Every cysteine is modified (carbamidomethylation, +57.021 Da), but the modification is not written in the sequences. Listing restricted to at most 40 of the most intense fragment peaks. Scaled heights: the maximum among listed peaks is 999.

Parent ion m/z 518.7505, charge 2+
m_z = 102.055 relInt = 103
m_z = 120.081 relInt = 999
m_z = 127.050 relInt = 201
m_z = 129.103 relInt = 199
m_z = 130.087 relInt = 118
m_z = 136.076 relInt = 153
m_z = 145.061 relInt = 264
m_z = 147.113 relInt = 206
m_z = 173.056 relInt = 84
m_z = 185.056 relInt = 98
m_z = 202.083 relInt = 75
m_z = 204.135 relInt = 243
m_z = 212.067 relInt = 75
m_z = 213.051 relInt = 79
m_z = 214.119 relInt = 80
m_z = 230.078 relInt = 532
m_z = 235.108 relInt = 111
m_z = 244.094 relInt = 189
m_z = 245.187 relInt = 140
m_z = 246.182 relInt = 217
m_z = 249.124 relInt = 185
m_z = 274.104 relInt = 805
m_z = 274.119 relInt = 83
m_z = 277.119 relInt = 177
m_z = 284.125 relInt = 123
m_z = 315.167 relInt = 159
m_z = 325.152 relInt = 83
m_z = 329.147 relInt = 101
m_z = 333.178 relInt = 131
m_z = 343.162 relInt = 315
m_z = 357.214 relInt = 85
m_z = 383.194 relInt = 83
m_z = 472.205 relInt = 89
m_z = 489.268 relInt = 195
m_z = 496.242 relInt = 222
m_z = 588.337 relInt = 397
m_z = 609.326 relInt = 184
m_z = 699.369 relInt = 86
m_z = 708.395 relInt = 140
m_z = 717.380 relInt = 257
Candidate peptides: {"GDFEVNEVK": "very high"}
Elemental formula: C45H69N11O17
Monoisotopic mass: 1035.4873 Da
Mass error: -0.8 ppm
Order not fixed by the main ion series: G1-D2, N6-E7
Assigned peaks: 102.055 = immonium E, 120.081 = immonium F, 129.103 = y1-H2O, 130.087 = y1-NH3, 145.061 = a2, 147.113 = y1, 173.056 = b2, 246.182 = y2, 325.152 = int EVN-H2O, 343.162 = int EVN, 357.214 = y3-H2O, 472.205 = int EVNE, 489.268 = y4, 588.337 = y5, 699.369 = y6-H2O, 717.380 = y6

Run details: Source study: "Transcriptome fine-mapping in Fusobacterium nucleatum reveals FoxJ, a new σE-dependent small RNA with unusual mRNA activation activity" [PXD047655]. Sampled organism(s): Fusobacterium nucleatum subsp. nucleatum ATCC 23726. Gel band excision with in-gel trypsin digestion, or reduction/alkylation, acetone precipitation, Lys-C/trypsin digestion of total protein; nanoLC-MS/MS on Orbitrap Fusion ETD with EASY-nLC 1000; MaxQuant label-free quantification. Sample conditions: strain: ATCC 23726; material: cells; genome: NZ_CP028109.1. Enzymatic digestion was performed using trypsin. Instrument: Orbitrap Fusion; fragmentation: HCD.